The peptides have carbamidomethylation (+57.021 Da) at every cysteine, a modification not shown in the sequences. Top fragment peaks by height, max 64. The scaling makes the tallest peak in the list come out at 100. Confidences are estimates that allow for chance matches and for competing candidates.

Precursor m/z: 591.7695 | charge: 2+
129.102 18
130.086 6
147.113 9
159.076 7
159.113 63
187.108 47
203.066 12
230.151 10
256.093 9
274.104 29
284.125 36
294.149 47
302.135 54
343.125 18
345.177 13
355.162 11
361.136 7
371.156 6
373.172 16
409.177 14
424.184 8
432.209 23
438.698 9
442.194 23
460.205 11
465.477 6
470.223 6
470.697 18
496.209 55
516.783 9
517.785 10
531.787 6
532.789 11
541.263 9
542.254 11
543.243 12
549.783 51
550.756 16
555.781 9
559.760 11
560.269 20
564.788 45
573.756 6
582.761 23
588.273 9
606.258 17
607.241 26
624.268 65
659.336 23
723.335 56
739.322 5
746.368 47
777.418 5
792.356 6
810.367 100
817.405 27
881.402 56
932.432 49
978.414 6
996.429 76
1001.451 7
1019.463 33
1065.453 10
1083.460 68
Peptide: VSDASVQSDM[+15.9949]K
Probability correct: 99%
Lower-ranked matches: nothing close
PTMs: oxidation on M10 | Elemental formula: C46H79N13O21S | Calculated mass: 1181.5234 Da | Error: +0.9 ppm | Backbone bonds with an ion: 10 of 10 | Observed mass: 1181.524 Da | Residues the ladder does not order: none
Annotated peaks: 147.11 y1 +K | 294.15 y2 +M[+15.9949] | 409.18 y3 +D | 496.21 y4 +S | 624.27 y5 +Q | 723.34 y6 +V | 810.37 y7 +S | 881.40 y8 +A | 996.43 y9 +D | 1083.46 y10 +S | 187.11 b2 +VS | 302.14 b3 +D | 373.17 b4 +A | 460.21 b5 +S | 129.10 y1-H2O | 130.09 y1-NH3 | 230.15 y2-CH4SO | 560.27 y5-CH4SO | 606.26 y5-H2O | 607.24 y5-NH3 | 659.34 y6-CH4SO | 746.37 y7-CH4SO | 792.36 y7-H2O | 817.41 y8-CH4SO | 932.43 y9-CH4SO | 978.41 y9-H2O | 1019.46 y10-CH4SO | 1065.45 y10-H2O | 284.13 b3-H2O | 355.16 b4-H2O | 442.19 b5-H2O | 541.26 b6-H2O | 159.11 a2 | 345.18 a4 | 432.21 a5 | 582.76 precursor-H2O 2+ | 159.08 AS internal | 203.07 SD internal | 256.09 SDA-H2O internal | 274.10 SDA internal | 361.14 SDAS internal

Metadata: The sample comes from Lathyrus oleraceus. Sample details: material: chloroplast membrane fraction; extract: sucrose gradient membrane fraction, in-gel tryptic digest. For digestion, trypsin was used. Mass spectrometer: Orbitrap Eclipse.